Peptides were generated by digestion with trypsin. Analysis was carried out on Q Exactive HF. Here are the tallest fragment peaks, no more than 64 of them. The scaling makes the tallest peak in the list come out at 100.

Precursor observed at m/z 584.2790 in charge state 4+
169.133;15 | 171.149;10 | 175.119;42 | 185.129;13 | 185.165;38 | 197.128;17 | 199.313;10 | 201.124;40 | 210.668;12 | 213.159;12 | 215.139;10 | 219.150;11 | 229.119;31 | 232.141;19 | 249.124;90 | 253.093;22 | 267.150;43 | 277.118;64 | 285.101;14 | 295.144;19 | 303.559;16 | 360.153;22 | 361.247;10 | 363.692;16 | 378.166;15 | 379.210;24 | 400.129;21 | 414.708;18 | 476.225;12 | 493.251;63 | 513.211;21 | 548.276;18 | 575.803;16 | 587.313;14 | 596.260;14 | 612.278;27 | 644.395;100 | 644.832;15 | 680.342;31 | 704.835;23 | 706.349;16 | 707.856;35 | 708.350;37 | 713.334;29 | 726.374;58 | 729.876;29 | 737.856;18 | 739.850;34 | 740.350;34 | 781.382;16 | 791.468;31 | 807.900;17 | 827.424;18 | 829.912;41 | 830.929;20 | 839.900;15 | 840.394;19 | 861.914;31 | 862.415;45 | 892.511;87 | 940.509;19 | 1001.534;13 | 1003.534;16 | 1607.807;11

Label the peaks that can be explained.
y1 +R at 175.119 | y2 +G at 232.141 | y3 +F at 379.210 | y4 +N at 493.251 | y6 +GY at 713.334 | y12 2+ at 739.850 | y14 2+ +PF at 861.914 | b2 +VI at 213.159 | b5 +M[Oxidation]HD at 612.278 | b12 2+ at 737.856 | b14 2+ +FG at 839.900 | y4-NH3 at 476.225 | y12-CH4SO 2+ at 707.856 | y14-CH4SO 2+ at 829.912 | a2 at 185.165 | internal DPF at 360.153 | internal M[Oxidation]HD at 400.129 | internal IM[Oxidation]HD at 513.211 | y12 2+ isotope at 740.350 | y14 2+ isotope at 862.415

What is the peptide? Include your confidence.
VIM[Oxidation]HDPFAM[Oxidation]RPFFGYNFGR
Match confidence: firm
Lower-ranked matches: none in contention
Probably mixed in: FETFPVSLTK (2+), giving b2 at 277.118 | y3 at 361.247 | b3 at 378.166 | y6 at 644.395 | y7 at 791.468 | y8 at 892.511